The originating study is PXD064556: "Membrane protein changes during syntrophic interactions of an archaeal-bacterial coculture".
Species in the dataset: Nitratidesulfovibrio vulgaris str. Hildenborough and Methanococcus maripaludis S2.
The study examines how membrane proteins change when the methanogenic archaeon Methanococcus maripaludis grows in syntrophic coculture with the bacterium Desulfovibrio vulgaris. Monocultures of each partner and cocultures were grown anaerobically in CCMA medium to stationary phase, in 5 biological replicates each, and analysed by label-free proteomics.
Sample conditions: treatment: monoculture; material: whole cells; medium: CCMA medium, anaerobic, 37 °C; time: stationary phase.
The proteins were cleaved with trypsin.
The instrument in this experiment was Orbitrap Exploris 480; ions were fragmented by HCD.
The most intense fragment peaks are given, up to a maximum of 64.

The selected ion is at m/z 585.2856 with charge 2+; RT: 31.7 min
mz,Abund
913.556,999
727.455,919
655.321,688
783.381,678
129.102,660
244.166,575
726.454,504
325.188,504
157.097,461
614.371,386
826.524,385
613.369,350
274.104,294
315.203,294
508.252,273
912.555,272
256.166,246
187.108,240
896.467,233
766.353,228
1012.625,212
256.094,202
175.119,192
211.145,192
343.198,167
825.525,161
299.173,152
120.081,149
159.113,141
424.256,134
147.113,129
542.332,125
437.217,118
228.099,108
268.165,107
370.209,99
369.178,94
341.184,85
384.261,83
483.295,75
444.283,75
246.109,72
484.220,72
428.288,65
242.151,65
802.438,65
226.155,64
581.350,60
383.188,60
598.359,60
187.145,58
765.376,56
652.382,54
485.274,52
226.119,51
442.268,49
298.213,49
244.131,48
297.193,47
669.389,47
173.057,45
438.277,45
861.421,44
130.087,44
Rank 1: DGTLQFAFDR
Est. probability: 0.99
Close rivals: none close
PTMs: none | Elemental formula: C52H76N14O17 | Precursor error: +4.6 ppm | Backbone bonds with an ion: 7 of 9 | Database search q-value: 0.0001 | Protein match: Modulator of DNA gyrase (MMP1488, Q6LX64) | Organism: Methanococcus maripaludis | Precursor neutral mass: 1168.557 Da | Order not fixed by the main ion series: D1-G2, F8-D9
Fragment annotation: Imm-F 120.081, b2 173.057, y1 175.119, a3 246.109, b3-H2O 256.094, b3 274.104, b4-H2O 369.178, y6-H2O²⁺ 383.188, y3 437.217, y4 508.252, y5 655.321, y6-H2O 765.376, y6-NH3 766.353, y6 783.381, y7 896.467
Likely co-fragmented peptide: GVVSVIANIAPK (2+, m/z 584.36): y1 147.113, b2 157.097, y2 244.166, b3 256.166, y3 315.203, b4 343.198, y4 428.288, b5 442.268, y5 542.332, y6 613.369, y7 726.454, y8 825.525, y9 912.555